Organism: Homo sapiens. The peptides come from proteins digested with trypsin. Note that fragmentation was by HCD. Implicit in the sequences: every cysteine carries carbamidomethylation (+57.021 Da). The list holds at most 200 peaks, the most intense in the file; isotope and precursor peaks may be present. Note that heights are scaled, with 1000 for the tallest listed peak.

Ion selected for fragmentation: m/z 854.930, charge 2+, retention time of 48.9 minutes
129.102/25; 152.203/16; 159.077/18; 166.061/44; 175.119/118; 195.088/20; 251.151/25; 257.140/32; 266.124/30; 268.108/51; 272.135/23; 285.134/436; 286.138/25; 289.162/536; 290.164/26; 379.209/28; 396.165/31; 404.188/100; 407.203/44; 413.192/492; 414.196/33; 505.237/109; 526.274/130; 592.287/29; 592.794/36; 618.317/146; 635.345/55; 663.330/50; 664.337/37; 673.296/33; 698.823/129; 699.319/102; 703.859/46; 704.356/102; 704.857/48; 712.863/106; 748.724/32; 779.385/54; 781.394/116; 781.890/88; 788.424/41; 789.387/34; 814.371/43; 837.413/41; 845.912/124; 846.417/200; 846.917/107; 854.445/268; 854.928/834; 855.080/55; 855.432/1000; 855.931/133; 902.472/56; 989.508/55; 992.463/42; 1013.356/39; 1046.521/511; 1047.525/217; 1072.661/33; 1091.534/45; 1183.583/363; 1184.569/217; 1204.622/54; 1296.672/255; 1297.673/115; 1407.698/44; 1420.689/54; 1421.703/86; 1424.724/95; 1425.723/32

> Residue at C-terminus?
Arginine (R).

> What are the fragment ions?
175.119: y1 | 289.162: y3 | 404.188: y4 | 505.237: y5 | 618.317: y6 | 788.424: y8 | 902.472: y9 | 989.508: y10 | 1046.521: y11 | 1183.583: y12 | 592.287: y12++ | 1296.672: y13 | 1424.724: y14 | 712.863: y14++ | 781.394: y15++ | 285.134: b2 | 413.192: b3 | 526.274: b4 | 663.330: b5 | 992.463: b9 | 1091.534: b10 | 1204.622: b11 | 1420.689: b13 | 272.135: y3-NH3 | 1407.698: y14-NH3 | 703.859: y14-H2O++ | 704.356: y14-NH3++ | 396.165: b3-NH3 | 789.387: b7-H2O | 257.140: a2 | 635.345: a5 | 845.912: precursor-H2O++ | 846.417: precursor-NH3++ | 854.928: precursor++ | 195.088: internal-HG | 251.151: internal-LH | 266.124: internal-HQ | 379.209: internal-HQL | 286.138: b2 isotope | 290.164: y3 isotope | 414.196: b3 isotope | 592.794: y12++ isotope | 664.337: b5 isotope | 704.857: y14-NH3++ isotope | 781.890: y15++ isotope | 846.917: precursor-NH3++ isotope | 855.432: precursor++ isotope | 855.931: precursor++ 2nd isotope | 1047.525: y11 isotope | 1297.673: y13 isotope | 1421.703: b13 isotope | 1425.723: y14 isotope

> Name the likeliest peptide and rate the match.
FHQLHGSNAVITN(+0.98)GGR
Chance of being right: 99%

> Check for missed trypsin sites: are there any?
Missed sites: 0.

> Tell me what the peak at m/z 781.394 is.
What appears at m/z 781.394 is y15++, namely the last 15 residues (HQLHGSNAVITNGGR), charge 2+.

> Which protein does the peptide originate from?
Neuralized-like protein 4 (NEURL4, Q96JN8), residues 719 to 734.